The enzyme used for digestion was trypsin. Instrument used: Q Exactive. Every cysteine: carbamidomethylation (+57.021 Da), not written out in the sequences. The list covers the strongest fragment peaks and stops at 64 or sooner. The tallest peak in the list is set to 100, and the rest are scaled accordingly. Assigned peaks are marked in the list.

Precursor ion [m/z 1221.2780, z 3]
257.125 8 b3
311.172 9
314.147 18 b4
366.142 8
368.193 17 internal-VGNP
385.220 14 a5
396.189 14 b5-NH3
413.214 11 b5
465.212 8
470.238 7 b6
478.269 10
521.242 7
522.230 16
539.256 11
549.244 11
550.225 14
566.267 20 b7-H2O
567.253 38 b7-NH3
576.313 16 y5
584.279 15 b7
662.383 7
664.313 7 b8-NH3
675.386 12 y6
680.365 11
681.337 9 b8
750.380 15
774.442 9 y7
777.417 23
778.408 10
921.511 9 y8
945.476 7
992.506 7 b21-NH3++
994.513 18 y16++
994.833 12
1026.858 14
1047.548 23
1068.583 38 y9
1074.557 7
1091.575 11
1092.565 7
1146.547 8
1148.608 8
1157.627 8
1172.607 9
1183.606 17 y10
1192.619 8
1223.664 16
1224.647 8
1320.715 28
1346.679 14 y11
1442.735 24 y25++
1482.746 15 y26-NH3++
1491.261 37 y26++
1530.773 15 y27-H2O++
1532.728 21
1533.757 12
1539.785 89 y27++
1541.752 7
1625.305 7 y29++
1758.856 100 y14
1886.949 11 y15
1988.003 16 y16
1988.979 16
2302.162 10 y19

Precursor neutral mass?
M = (m/z − 1.00728) × 3 = 3660.812 Da.

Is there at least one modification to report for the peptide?
No, nothing to report.

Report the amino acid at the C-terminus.
R (arginine).

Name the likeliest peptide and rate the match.
AGQGVGNPPPGTVIDNTVTKPEWYDFFVVSQSVR
Match confidence: near certain, 99%

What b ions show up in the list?
b3, b4, b5, b6, b7 and b8.

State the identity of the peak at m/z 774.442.
m/z 774.442 is y7: the last 7 residues (VVSQSVR), charge 1+.